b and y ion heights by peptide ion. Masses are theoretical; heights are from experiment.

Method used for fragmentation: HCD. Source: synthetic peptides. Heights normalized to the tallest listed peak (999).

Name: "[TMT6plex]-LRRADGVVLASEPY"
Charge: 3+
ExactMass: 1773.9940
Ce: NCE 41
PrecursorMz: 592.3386
mz: [182.081, 279.134, 343.254, 363.750, 421.264, 449.775, 499.309, 548.843, 605.385, 640.904, 684.420, 748.941, 841.521]
relInt: [150, 999, 40, 30, 430, 130, 220, 370, 350, 230, 120, 100, 30]
assignment: ["y1", "y2", "b1", "b4^2", "b5^2", "b6^2", "b7^2", "b8^2", "b9^2", "b10^2", "b11^2", "b12^2", "b5"]

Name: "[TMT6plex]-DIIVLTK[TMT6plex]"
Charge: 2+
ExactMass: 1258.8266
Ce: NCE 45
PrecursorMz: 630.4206
mz: [345.197, 376.276, 458.281, 477.323, 571.365, 590.407, 670.434, 689.476, 783.518, 802.560, 884.565, 915.644]
relInt: [999, 290, 669, 310, 629, 260, 360, 160, 90, 70, 20, 40]
assignment: ["b1", "y1", "b2", "y2", "b3", "y3", "b4", "y4", "b5", "y5", "b6", "y6"]

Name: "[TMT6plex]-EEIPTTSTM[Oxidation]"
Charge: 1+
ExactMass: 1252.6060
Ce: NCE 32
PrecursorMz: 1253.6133
mz: [166.053, 267.101, 354.133, 359.213, 455.181, 488.255, 601.339, 653.281, 698.392, 766.365, 799.440, 900.488, 987.520, 1088.567]
relInt: [10, 20, 10, 110, 10, 959, 999, 140, 70, 10, 120, 120, 80, 60]
assignment: ["y1", "y2", "y3", "b1", "y4", "b2", "b3", "y6", "b4", "y7", "b5", "b6", "b7", "b8"]

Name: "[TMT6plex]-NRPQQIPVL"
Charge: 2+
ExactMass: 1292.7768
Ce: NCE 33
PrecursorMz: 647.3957
mz: [132.102, 231.170, 328.223, 344.213, 363.216, 427.246, 441.307, 483.788, 500.314, 532.314, 581.848, 725.426, 794.477, 853.484, 966.568]
relInt: [20, 90, 689, 30, 80, 500, 50, 999, 110, 739, 909, 30, 20, 120, 410]
assignment: ["y1", "y2", "y3", "b1", "b4^2", "b5^2", "y4", "b6^2", "b2", "b7^2", "b8^2", "b4", "y7", "b5", "b6"]

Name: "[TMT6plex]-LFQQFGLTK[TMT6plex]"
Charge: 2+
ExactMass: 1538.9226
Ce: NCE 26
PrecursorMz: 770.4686
mz: [343.254, 376.276, 477.323, 490.323, 590.407, 618.381, 647.429, 746.440, 794.497, 893.508, 922.556, 950.530, 1050.615, 1063.614, 1164.661, 1197.683]
relInt: [999, 569, 410, 599, 130, 559, 719, 689, 699, 549, 440, 190, 549, 350, 340, 859]
assignment: ["b1", "y1", "y2", "b2", "y3", "b3", "y4", "b4", "y5", "b5", "y6", "b6", "y7", "b7", "b8", "y8"]

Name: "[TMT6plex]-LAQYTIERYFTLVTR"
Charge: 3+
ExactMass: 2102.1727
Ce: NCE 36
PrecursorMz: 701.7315
mz: [175.119, 276.167, 343.254, 375.235, 414.291, 488.319, 528.303, 542.350, 589.367, 602.848, 649.367, 684.380, 699.891, 705.413, 736.435, 757.914, 781.422, 806.461, 808.438, 845.452, 864.980, 880.970, 899.499, 914.514, 919.545, 965.038, 1048.588, 1055.600]
relInt: [999, 120, 689, 120, 240, 120, 380, 460, 270, 230, 50, 110, 30, 320, 330, 160, 90, 390, 549, 150, 649, 470, 500, 360, 170, 350, 200, 60]
assignment: ["y1", "y2", "b1", "y3", "b2", "y4", "y8^2", "b3", "y5", "b8^2", "y10^2", "b9^2", "y11^2", "b4", "y6", "b10^2", "y12^2", "b5", "b11^2", "y13^2", "b12^2", "y14^2", "y7", "b13^2", "b6", "b14^2", "b7", "y8"]

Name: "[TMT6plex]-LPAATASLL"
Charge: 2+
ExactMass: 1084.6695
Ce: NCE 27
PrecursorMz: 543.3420
mz: [132.102, 245.186, 332.218, 343.254, 511.344, 582.381, 683.429, 754.466, 841.498, 954.582]
relInt: [100, 440, 100, 140, 160, 819, 280, 400, 999, 100]
assignment: ["y1", "y2", "y3", "b1", "b3", "b4", "b5", "b6", "b7", "b8"]

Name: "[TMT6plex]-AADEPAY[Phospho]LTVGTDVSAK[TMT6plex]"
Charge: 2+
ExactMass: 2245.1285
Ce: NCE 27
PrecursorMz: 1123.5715
mz: [301.207, 372.244, 376.276, 447.313, 487.271, 534.345, 616.314, 633.413, 713.367, 748.440, 784.404, 849.488, 906.509, 1005.578, 1027.433, 1106.625, 1140.518, 1219.710, 1241.565, 1340.634, 1462.739, 1613.730, 1630.829, 1712.798, 1759.872]
relInt: [170, 150, 260, 100, 999, 200, 769, 350, 20, 70, 50, 50, 370, 110, 90, 180, 110, 50, 40, 70, 20, 80, 170, 40, 70]
assignment: ["b1", "b2", "y1", "y2", "b3", "y3", "b4", "y4", "b5", "y5", "b6", "y6", "y7", "y8", "b7", "y9", "b8", "y10", "b9", "b10", "y11", "b13", "y13", "b14", "y14"]

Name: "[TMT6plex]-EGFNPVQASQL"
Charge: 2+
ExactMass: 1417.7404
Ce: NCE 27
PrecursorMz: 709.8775
mz: [260.160, 347.193, 418.230, 546.288, 563.303, 677.346, 742.409, 873.467, 1001.525, 1072.562, 1159.594]
relInt: [270, 210, 110, 120, 100, 989, 100, 999, 529, 410, 290]
assignment: ["y2", "y3", "y4", "y5", "b3", "b4", "y7", "b6", "b7", "b8", "b9"]

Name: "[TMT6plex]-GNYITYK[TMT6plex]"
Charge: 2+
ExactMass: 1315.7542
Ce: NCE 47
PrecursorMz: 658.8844
mz: [287.192, 376.276, 401.235, 539.339, 564.298, 640.387, 677.382, 753.471, 778.430]
relInt: [480, 490, 999, 220, 659, 200, 200, 40, 80]
assignment: ["b1", "y1", "b2", "y2", "b3", "y3", "b4", "y4", "b5"]

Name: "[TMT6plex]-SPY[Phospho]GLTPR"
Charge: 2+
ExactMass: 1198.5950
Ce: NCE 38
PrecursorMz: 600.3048
mz: [175.119, 272.172, 317.202, 373.219, 442.207, 486.303, 543.325, 657.285, 714.306, 786.355, 827.390, 883.407, 928.438]
relInt: [320, 889, 999, 140, 140, 30, 50, 40, 110, 20, 150, 410, 80]
assignment: ["y1", "y2", "b1", "y3", "y7^2", "y4", "y5", "b3", "b4", "y6", "b5", "y7", "b6"]

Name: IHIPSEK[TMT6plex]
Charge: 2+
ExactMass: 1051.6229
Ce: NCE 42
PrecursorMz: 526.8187
mz: [251.150, 345.205, 364.234, 376.276, 505.318, 592.350, 689.403, 802.487]
relInt: [999, 30, 310, 200, 70, 120, 799, 90]
assignment: ["b2", "y4^2", "b3", "y1", "y2", "y3", "y4", "y5"]